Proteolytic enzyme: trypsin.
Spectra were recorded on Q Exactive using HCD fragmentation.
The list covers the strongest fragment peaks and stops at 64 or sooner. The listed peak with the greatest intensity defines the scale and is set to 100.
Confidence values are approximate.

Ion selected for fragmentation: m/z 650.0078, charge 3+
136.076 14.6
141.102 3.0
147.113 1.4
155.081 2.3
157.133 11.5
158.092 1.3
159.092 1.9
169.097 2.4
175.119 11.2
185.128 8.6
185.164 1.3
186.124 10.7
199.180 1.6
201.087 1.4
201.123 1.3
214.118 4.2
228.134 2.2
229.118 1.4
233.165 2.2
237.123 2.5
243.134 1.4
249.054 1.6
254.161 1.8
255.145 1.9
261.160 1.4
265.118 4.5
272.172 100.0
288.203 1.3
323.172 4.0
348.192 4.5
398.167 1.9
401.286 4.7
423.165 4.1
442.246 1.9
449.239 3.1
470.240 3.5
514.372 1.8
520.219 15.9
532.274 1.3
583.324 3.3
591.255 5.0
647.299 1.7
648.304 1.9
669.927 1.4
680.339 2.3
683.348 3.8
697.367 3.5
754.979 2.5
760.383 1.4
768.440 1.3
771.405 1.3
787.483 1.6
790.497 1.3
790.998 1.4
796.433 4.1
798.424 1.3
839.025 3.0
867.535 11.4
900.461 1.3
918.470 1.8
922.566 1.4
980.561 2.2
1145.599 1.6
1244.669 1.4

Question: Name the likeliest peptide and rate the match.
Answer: AIYTPGPAFLNVLAPC(triox)PR
Reliability: probable

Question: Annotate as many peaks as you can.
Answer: [(136.076, "immonium Y"), (141.102, "int PA-CO"), (155.081, "int PG"), (157.133, "a2"), (158.092, "y1-NH3"), (169.097, "int PA"), (175.119, "y1"), (185.128, "b2"), (186.124, "int NV-CO"), (214.118, "int NV"), (228.134, "int LN"), (233.165, "int FL-CO"), (237.123, "int YT-CO"), (249.054, "int PC(triox)"), (254.161, "y2-H2O"), (255.145, "y2-NH3"), (261.160, "int FL"), (265.118, "int YT"), (272.172, "y2"), (323.172, "int PGPA"), (348.192, "b3"), (423.165, "y3"), (449.239, "b4"), (470.240, "int PGPAF"), (520.219, "y4"), (583.324, "int PGPAFL"), (591.255, "y5"), (771.405, "b8"), (900.461, "b9-H2O"), (918.470, "b9"), (1145.599, "b11"), (1244.669, "b12")]

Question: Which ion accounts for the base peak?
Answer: You are looking at y2 at m/z 272.172, which corresponds to the last 2 residues (PR), charge 1+.